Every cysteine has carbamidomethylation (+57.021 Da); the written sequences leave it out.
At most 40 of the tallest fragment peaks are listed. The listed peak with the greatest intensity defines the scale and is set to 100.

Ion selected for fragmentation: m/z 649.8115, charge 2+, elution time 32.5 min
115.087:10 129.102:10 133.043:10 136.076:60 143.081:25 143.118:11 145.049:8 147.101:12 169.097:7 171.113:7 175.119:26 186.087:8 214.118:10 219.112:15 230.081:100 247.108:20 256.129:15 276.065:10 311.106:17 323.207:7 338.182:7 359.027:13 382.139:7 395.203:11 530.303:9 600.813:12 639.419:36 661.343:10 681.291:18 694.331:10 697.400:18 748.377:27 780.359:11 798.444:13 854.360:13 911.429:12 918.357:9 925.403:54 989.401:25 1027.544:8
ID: AAASSYSMGANIR (99%)
PTMs: none; Molecular formula: C53H87N17O19S; Mass error: -0.0 ppm; Cleavages seen: 6 of 12; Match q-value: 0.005; Observed mass: 1297.608 Da; Order not fixed by the main ion series: S4-Y6, G9-I12
Matched peaks: {"immonium Y": 136.076, "y7": 748.377, "y1": 175.119, "b2": 143.081, "y6": 661.343, "a2": 115.087, "b3": 214.118, "y5": 530.303, "YSM internal": 382.139}

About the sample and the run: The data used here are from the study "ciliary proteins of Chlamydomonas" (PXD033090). The sample under study is from Chlamydomonas reinhardtii. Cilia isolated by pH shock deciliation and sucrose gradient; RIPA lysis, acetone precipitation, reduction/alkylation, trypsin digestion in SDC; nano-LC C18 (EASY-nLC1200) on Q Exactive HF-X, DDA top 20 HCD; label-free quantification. The sample: strain: 21gr (CC-1690, mt+); genotype: wild type; material: cilia. Digestion was done with trypsin. Precursors were fragmented using HCD.